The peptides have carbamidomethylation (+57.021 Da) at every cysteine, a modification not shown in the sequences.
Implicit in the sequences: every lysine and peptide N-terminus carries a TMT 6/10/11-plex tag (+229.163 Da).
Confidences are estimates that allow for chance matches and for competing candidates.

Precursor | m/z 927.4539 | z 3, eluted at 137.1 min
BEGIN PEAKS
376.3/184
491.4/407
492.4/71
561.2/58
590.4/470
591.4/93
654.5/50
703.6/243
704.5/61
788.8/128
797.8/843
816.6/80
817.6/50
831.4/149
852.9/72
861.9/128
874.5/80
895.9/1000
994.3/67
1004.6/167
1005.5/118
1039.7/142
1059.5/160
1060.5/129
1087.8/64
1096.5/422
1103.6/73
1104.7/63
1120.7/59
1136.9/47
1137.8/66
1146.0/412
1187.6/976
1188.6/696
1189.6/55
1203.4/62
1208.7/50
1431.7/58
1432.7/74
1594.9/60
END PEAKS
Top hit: NQEDDVEQPFNDSGCLLVDK, probability 0.99
Modified residues: only the fixed ones
Chemical formula: C112[13C]8H188N28[15N]2O43S
Calculated monoisotopic mass: 2779.3376 Da
Intensity explained: 75%
Bonds covered: 11 of 19
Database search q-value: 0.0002
Protein match: Claspin (CLSPN, Q9HAW4)
Organism: Homo sapiens
Measured neutral mass: 2779.340 Da
Ions assigned:
y1 376.3
y2 491.4
y2 isotope 492.4
y3 590.4
y3 isotope 591.4
y4 703.6
y4 isotope 704.5
y12-H2O(2+) or y12-NH3(2+) 788.8
y12(2+) 797.8
y5 816.6
y5 isotope 817.6
b5 831.4
y13(2+) 861.9
b13(2+) 874.5
b16(2+) 1039.7
b7 1059.5
b7 isotope 1060.5
b17(2+) 1096.5
y8-NH3 1103.6
y8-NH3 isotope 1104.7
y8 1120.7
b18(2+) 1146.0
b8 1187.6
b8 isotope 1188.6
b10 1431.7

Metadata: Derived from Homo sapiens. Sample conditions: run type: fraction series; strain: Jurkat; material: cells; health: T-cell acute lymphoblastic leukemia cell line; time: 4 hours; tmt channels: vehicle (DMSO) x3, ALV1 1 µM, ALV2 1 µM; fraction: 16. Digestion: trypsin. The spectra come from Orbitrap Fusion Lumos, and fragmentation was by CID. Fragment tolerance: 0.5 m/z.